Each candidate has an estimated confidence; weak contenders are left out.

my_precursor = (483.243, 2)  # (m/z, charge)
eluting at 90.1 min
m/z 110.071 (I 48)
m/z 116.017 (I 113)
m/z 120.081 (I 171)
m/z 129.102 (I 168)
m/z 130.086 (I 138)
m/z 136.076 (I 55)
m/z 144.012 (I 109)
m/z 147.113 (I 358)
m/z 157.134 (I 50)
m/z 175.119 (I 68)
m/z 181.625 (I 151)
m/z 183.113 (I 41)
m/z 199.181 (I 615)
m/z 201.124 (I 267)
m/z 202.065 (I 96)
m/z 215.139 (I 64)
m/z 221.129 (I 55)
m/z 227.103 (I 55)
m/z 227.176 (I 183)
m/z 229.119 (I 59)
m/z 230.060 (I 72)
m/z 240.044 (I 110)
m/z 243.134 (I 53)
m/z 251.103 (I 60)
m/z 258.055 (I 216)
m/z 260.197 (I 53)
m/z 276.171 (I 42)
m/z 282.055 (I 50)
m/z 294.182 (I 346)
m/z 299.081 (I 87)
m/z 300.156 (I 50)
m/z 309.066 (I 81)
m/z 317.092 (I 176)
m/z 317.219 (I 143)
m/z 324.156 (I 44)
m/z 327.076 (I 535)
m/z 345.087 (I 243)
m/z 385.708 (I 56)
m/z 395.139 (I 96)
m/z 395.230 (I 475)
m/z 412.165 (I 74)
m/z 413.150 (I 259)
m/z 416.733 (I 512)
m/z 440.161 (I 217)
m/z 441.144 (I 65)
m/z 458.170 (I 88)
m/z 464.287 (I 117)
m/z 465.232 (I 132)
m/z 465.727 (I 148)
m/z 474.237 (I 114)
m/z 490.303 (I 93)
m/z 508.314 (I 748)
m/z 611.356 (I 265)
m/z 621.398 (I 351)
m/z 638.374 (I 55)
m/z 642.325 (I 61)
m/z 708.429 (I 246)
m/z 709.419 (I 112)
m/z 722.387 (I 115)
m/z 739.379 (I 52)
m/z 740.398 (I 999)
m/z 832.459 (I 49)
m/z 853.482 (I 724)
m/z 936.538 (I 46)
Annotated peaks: 147.113 y1 +K, 294.182 y2 +F, 395.230 y3 +T, 508.314 y4 +L, 621.398 y5 +L, 708.429 y6 +S, 258.055 b2 +C(cam)N(-nh3), 345.087 b3 +S, 458.170 b4 +L, 129.102 y1-H2O, 130.086 y1-NH3, 276.171 y2-H2O, 490.303 y4-H2O, 240.044 b2-H2O, 327.076 b3-H2O, 440.161 b4-H2O, 441.144 b4-NH3, 230.060 a2, 317.092 a3, 474.237 p-H2O^2, 183.113 internal-SL-H2O, 199.181 internal-LL-CO, 201.124 internal-SL, 215.139 internal-LT, 227.176 internal-LL, 120.081 immonium F
Peptide: C(cam)N(-nh3)SLLTFK
Reliability: probable
Chemical formula: C43H68N10O13S; Intensity explained: 53%; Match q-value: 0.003; Observed mass: 964.471 Da

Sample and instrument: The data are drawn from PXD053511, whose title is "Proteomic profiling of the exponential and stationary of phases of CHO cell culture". Sample from Cricetulus griseus. Conditions of this sample: strain: CHO-K1GS (non-antibody producing); material: cell pellet; medium: CD FortiCHO with 4 mM L-glutamine; treatment: cycloheximide before harvest; dose: 100 µg/ml for 5 min; time: 96 h (exponential phase). Enzymatic digestion was performed using trypsin. The instrument was Orbitrap Eclipse, and the fragmentation method was HCD.